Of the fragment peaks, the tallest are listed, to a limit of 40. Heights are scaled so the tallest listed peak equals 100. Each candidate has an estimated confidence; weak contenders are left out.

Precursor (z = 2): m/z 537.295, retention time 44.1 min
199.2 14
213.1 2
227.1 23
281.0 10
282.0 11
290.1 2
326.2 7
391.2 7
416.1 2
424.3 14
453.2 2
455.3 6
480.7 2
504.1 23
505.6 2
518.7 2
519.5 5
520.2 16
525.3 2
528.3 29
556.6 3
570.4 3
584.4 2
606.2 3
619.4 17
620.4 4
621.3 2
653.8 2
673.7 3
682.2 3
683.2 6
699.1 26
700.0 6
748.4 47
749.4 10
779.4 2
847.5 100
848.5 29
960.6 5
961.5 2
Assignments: 290.1 y2; 391.2 y3; 504.1 y4; 619.4 y5; 748.4 y6; 847.5 y7; 424.3 y7^2; 960.6 y8; 227.1 b2; 326.2 b3; 455.3 b4; 570.4 b5; 199.2 a2; 528.3 p-H2O^2; 620.4 y5 iso1; 749.4 y6 iso1; 848.5 y7 iso1; 961.5 y8 iso1
Sequence: ILVEDITDR (very strong, 99%)
Molecular formula: C46H80N12O17
Calculated mass: 1072.5764 Da
Share of listed intensity explained: 75%
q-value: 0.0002
Neutral mass: 1072.575 Da

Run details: Sample details: run type: fraction series; organism: Methanosaeta and Candidatus Velamenicoccus archaeovorus (enrichment culture); material: cells; medium: methanogenic medium with limonene as carbon source; extract: 10 000 S pellet (10kS cells); fraction: gel slice 01. Digest: trypsin. Setup: LTQ Orbitrap Velos, CID. Low-resolution MS/MS; allow 0.5 m/z on fragment masses.